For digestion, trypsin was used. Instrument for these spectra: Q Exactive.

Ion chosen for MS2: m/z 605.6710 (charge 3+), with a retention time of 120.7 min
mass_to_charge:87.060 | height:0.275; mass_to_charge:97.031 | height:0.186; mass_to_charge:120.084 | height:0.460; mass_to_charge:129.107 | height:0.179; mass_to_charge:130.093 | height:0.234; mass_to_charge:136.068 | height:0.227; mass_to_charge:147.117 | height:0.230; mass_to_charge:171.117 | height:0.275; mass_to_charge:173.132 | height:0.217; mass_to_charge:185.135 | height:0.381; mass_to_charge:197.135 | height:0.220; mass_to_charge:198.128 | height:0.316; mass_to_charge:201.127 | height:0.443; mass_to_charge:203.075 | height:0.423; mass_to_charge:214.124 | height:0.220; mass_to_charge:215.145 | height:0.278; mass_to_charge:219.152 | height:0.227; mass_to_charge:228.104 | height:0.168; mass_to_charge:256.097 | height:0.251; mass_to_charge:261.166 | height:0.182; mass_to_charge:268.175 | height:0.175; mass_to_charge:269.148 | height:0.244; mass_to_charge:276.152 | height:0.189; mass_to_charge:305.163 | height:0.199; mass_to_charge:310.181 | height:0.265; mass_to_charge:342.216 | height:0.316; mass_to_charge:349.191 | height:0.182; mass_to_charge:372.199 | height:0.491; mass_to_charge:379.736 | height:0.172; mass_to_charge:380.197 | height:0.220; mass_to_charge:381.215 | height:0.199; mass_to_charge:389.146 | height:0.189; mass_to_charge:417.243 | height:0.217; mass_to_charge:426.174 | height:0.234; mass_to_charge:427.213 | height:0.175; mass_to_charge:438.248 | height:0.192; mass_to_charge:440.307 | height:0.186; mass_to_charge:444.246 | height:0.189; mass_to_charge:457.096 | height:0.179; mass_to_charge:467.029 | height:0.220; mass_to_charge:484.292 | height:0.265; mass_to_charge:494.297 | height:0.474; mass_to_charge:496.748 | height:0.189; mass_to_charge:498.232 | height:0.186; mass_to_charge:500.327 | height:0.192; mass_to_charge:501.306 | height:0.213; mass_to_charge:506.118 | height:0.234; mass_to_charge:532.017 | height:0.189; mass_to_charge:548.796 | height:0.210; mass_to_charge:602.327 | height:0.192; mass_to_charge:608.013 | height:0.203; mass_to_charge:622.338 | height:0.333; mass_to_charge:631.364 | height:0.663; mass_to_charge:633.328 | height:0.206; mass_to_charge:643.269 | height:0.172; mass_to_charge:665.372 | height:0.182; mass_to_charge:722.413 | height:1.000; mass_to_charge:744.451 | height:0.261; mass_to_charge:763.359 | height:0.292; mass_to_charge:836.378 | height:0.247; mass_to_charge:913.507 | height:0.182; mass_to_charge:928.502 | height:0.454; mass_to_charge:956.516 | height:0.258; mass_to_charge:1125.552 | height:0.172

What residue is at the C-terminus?
Lysine (K)

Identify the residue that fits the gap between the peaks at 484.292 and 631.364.
For a gap of 147.072, the match is phenylalanine (F), with residue mass 147.068.

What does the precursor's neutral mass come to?
1813.991 Da; that is (m/z − 1.00728) times 3.

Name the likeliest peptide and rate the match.
- KNVAAFLDSFVELAYK - 99%

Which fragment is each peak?
imm. F at 120.084; y1 at 147.117; b4-H2O++ at 198.128; y2 at 310.181; b3 at 342.216; y3 at 381.215; b5 at 484.292; y4 at 494.297; b6 at 631.364; y6 at 722.413; b7 at 744.451; b9-H2O at 928.502; y8 at 956.516

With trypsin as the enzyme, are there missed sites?
1, located after K1.